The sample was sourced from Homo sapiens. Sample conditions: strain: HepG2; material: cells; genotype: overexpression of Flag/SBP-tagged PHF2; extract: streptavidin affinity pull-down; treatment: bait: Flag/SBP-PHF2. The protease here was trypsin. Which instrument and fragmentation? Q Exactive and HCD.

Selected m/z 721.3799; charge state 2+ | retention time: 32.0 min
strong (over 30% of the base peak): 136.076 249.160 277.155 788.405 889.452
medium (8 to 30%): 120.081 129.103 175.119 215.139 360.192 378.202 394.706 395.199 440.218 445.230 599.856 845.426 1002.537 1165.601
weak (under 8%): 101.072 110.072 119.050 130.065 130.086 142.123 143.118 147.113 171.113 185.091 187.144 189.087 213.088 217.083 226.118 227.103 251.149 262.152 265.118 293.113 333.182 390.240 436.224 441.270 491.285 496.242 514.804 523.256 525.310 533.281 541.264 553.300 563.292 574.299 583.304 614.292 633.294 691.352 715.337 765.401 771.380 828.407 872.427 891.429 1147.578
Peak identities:
175.119	y1
563.292	y4
691.352	y5
788.405	y6
394.706	y6++
889.452	y7
445.230	y7++
1002.537	y8
1165.601	y9
583.304	y9++
277.155	b2
440.218	b3
553.300	b4
771.380	y6-NH3
872.427	y7-NH3
436.224	y7-H2O++
574.299	y9-H2O++
249.160	a2
525.310	a4
187.144	int. LT-CO
215.139	int. LT
226.118	int. PQ
360.192	int. YLT-H2O
378.202	int. YLT
390.240	int. LYL
491.285	int. LYLT
614.292	int. PQD[Dehydrated]YK
101.072	immonium Q
136.076	immonium Y
Suggested sequence: YLYLTPQD[Dehydrated]YKR (good)
Error: +3.5 ppm
Intensity explained: 80%
Bonds covered: 7 of 10
Protein match: Acetyl-CoA carboxylase 1 (ACACA, Q13085)
Position in protein: 1750-1760
Observed mass: 1440.745 Da